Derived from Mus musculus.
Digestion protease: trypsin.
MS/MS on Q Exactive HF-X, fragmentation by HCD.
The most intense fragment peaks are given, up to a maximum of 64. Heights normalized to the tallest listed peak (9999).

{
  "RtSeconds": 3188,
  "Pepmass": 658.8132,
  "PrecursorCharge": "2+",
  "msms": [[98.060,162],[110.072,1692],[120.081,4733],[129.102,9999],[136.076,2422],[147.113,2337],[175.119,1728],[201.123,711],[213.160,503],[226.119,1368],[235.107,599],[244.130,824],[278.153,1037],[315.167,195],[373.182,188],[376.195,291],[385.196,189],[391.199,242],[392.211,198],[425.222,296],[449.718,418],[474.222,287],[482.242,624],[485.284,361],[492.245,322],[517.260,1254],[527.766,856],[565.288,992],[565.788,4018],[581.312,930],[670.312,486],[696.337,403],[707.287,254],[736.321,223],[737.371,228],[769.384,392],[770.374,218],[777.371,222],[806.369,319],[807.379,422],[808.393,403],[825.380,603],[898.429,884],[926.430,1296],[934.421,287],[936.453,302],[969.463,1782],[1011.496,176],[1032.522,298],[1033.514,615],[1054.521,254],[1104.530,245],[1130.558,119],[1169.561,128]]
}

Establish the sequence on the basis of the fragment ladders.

The precursor has m/z 658.8132 and charge 2+, which gives a neutral mass of 1315.612 Da.

y ions: C-terminus first, starting mass water plus a proton (19.018):
y1 147.113: +128.095 = K
y2 278.153: +131.040 = M
y3 425.222: +147.069 = F
y4 482.242: +57.020 = G
y5 581.312: +99.070 = V
y6 696.337: +115.025 = D
y7 825.380: +129.043 = E
y8 926.430: +101.050 = T
y9 1054.521: +128.091 = K
y10 1169.561: +115.040 = D
Mass difference, last y ion to MH+: 147.06 = F

b ladder, starting at 1.007 for a proton, read from the N-terminus:
b 391.199: +390.192 = a stretch that the mass alone does not identify
b 492.245: +101.046 = T
b 736.321: +244.076 = a gap that fits D + E, or M(+15.99) + P (order open)

The match is the peptide FDKTEDVGFMK. Its calculated mass is 1315.612 Da.

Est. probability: 0.99
Annotated peaks:
- 120.081: immonium F
- 129.102: y1-H2O
- 147.113: y1
- 235.107: a2
- 278.153: y2
- 391.199: b3
- 425.222: y3
- 474.222: internal-DKTE
- 482.242: y4
- 492.245: b4
- 527.766: y9 2+
- 581.312: y5
- 696.337: y6
- 736.321: b6
- 807.379: y7-H2O
- 825.380: y7
- 926.430: y8
- 1054.521: y9
- 1169.561: y10